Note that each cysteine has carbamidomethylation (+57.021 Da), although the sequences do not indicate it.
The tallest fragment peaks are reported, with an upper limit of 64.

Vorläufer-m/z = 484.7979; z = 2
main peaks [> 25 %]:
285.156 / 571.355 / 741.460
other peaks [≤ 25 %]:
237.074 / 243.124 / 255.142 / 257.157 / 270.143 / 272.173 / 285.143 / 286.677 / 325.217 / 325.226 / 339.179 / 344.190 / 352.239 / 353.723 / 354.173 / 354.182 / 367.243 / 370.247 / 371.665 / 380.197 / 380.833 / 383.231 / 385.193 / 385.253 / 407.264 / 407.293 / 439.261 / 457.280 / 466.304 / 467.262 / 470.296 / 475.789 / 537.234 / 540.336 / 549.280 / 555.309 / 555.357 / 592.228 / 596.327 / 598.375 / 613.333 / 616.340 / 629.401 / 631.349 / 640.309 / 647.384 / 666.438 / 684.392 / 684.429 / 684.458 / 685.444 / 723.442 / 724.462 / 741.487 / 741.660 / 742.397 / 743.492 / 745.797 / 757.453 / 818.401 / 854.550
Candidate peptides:
  GGLGLSVLPR [firm]
Modifications: none; Precursor mass error: -0.2 ppm; Taxon: Caulobacter vibrioides; Order taken from the database: S6-V7, P9-R10
Marked peaks: 741.460 [y7] | 571.355 [y5] | 285.156 [b4] | 385.253 [y3] | 272.173 [y2] | 255.142 [y2-NH3] | 684.429 [y6] | 475.789 [prec-H2O 2+] | 666.438 [y6-H2O] | 854.550 [y8] | 367.243 [y3-H2O] | 723.442 [y7-H2O] | 467.262 [b6-H2O]

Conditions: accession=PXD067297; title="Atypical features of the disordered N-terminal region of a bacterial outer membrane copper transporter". Source organism: Caulobacter vibrioides NA1000. Conditions of this sample: strain: NA1000; medium: PYE. Digestion of the proteins employed trypsin. For these measurements the instrument was timsTOF Pro.